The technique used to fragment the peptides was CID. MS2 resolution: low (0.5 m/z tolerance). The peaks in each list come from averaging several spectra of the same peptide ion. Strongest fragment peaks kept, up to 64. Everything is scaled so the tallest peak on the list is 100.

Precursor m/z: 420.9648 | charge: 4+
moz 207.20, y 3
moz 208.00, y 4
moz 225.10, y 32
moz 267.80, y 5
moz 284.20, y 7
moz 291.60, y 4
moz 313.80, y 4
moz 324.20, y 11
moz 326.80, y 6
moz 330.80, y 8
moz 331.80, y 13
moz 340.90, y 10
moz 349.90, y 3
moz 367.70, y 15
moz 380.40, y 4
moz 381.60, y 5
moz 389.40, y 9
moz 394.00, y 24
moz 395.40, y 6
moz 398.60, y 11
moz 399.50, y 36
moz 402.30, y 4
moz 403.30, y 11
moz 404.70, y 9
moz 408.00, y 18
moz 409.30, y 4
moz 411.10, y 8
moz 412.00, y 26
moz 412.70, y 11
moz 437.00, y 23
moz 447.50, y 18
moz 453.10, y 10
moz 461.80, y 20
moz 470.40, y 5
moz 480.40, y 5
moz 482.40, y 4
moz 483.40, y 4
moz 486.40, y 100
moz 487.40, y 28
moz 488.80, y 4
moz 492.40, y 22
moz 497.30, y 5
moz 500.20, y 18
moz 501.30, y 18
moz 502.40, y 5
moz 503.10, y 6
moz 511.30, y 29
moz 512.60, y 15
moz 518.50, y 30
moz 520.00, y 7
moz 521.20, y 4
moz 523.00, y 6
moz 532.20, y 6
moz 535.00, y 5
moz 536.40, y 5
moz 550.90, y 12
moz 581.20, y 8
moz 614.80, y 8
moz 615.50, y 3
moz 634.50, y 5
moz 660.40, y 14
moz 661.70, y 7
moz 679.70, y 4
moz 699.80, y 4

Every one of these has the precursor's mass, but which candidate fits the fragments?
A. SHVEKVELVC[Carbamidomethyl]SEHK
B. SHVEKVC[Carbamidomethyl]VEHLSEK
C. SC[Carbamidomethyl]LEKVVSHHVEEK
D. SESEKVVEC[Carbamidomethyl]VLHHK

The answer is A. The b and y ions that match come to 25 for A, 18 for B, 7 for C and 12 for D.

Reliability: 99%
Peak annotations:
284.20 y2
500.20 y4
660.40 y5
437.00 y7++
501.30 y8++
550.90 y9++
614.80 y10++
486.40 y12+++
225.10 b2
324.20 b3
340.90 b6++
461.80 b8++
511.30 b9++
492.40 y8-H2O++